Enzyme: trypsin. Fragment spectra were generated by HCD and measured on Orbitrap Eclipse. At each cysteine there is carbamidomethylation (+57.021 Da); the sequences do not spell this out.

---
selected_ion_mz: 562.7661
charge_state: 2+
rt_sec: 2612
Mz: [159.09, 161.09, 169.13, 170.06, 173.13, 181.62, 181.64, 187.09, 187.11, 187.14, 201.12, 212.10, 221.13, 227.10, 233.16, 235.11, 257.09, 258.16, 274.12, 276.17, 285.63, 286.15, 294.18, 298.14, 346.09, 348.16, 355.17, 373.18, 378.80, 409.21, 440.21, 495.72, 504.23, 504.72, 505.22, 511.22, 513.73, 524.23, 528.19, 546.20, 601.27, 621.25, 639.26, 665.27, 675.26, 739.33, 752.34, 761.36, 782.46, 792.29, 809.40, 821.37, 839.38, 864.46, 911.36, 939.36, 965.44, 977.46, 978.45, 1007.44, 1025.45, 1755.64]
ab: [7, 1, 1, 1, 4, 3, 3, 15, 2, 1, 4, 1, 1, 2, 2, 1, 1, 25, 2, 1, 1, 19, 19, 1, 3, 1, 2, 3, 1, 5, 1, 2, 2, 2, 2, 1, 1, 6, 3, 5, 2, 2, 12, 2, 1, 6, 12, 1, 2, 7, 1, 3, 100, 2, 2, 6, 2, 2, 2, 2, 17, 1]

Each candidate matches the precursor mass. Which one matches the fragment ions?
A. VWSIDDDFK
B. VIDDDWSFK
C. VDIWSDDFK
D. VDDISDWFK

A, which is VWSIDDDFK.

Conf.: 99%
Fragment ions: 159.09 = immonium W, 173.13 = internal SI-CO, 201.12 = internal SI, 258.16 = a2, 274.12 = internal WS, 276.17 = y2-H2O, 286.15 = b2, 294.18 = y2, 346.09 = internal DDD, 355.17 = b3-H2O, 373.18 = b3, 409.21 = y3, 504.23 = y8-H2O^2, 504.72 = y8-NH3^2, 505.22 = y8-NH3^2 iso1, 524.23 = y4, 621.25 = y5-H2O, 639.26 = y5, 752.34 = y6, 821.37 = y7-H2O, 839.38 = y7, 1007.44 = y8-H2O, 1025.45 = y8